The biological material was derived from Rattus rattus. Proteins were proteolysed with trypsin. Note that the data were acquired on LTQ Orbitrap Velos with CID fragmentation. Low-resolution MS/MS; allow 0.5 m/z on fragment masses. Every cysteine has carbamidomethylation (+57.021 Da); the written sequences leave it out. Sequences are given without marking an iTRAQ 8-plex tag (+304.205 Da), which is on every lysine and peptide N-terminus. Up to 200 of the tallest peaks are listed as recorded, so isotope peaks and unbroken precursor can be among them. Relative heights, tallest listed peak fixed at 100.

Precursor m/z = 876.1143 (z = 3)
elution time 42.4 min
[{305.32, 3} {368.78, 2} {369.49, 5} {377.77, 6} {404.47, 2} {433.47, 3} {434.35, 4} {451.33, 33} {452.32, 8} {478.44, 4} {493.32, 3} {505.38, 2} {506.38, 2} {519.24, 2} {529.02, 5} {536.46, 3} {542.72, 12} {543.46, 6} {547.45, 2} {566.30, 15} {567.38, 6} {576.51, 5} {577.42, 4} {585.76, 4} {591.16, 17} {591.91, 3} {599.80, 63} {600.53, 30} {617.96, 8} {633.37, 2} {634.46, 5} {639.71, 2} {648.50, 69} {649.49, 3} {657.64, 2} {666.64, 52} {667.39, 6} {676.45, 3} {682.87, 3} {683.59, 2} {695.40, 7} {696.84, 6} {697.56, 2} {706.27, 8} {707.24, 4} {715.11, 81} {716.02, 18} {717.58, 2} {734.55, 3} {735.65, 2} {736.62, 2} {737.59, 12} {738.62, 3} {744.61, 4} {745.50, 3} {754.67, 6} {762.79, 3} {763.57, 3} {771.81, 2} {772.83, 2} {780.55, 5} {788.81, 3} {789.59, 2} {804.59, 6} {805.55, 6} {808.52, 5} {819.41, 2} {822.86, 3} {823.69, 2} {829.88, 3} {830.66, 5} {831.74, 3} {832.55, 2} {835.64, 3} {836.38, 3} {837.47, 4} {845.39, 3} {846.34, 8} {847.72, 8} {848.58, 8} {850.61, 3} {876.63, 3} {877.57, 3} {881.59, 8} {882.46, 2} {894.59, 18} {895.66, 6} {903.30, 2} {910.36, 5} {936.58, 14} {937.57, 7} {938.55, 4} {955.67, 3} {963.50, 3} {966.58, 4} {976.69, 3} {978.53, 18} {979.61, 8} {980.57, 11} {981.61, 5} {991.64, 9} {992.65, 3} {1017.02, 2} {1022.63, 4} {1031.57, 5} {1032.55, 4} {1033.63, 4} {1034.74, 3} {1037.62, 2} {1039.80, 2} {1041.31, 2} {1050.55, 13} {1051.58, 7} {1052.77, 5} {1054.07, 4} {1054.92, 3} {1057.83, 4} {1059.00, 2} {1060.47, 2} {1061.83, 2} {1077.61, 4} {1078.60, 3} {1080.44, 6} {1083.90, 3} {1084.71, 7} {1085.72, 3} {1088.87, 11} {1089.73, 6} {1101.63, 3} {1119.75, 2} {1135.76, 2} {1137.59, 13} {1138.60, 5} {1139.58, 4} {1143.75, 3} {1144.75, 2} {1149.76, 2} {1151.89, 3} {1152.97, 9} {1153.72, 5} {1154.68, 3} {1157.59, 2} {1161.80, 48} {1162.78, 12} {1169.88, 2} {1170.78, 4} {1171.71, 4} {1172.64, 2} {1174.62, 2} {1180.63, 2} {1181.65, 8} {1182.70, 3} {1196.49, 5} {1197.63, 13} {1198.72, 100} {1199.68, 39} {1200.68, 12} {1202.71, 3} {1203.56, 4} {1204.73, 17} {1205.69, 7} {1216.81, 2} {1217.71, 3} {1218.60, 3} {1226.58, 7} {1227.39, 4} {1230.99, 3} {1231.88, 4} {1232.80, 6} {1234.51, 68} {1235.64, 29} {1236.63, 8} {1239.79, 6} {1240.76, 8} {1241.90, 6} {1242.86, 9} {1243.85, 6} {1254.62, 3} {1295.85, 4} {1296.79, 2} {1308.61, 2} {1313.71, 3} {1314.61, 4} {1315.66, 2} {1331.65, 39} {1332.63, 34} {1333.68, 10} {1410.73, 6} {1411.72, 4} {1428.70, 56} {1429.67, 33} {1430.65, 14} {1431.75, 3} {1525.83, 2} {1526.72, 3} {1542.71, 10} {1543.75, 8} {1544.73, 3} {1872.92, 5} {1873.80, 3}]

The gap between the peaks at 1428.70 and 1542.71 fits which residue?
Taking the difference yields 114.01, in agreement with asparagine (N), residue mass 114.04.

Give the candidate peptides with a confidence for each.
KW[+31.9898]ENPPPSNAGLEDFER (0.90)

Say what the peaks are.
ion	m/z
b4	1198.72
y13^2	715.11
b5^2	648.50
y11	1234.51
b4^2	599.80
y13	1428.70
y12^2	666.64
b15^2	1161.80
y12	1331.65
b4 M+1	1199.68
y12 M+1	1332.63
y3	451.33
y13 M+1	1429.67
y11 M+1	1235.64
y4	566.30
y8 or y16-H2O^2	936.58
y10	1137.59
y9	1050.55
b3^2	542.72
b1	737.59
b14^2	1088.87
y14	1542.71
b10^2	881.59
b9^2	846.34
y14 M+1	1543.75
b4-NH3	1181.65
y3 M+1	452.32
y9 M+1	1051.58
y5	695.40
b3	1084.71
y4 M+1	567.38
y10 M+1	1138.60
y6	808.52
b5	1295.85
b4-NH3 M+1	1182.70
b1 M+1	738.62
b3 M+1	1085.72
b2	955.67
b5 M+1	1296.79

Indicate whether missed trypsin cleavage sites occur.
Total missed: 1 (after K1).

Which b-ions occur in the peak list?
b1, b2, b3, b4, b5, b9, b10, b14 and b15.

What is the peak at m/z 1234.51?
mz=1234.51; ion=y11; description=the last 11 residues (PSNAGLEDFER), charge 1+